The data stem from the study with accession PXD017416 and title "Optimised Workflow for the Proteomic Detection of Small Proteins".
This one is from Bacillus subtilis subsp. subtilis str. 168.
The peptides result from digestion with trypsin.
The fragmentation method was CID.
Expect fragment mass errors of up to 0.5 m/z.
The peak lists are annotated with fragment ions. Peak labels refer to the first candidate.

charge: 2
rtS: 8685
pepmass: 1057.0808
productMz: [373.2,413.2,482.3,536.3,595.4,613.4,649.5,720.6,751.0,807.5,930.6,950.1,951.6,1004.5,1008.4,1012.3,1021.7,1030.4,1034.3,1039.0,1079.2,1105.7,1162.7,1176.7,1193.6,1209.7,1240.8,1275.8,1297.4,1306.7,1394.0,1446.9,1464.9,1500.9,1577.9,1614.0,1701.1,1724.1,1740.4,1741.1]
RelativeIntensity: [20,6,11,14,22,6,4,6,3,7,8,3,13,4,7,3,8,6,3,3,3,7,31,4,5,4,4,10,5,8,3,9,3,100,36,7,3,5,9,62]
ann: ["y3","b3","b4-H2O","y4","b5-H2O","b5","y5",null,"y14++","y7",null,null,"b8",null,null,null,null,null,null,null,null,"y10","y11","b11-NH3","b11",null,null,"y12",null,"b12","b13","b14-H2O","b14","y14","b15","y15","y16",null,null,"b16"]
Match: (cam)-IIESLPQLGGQLSALYPEK (confidence 75%)
Measured neutral mass: 2112.147 Da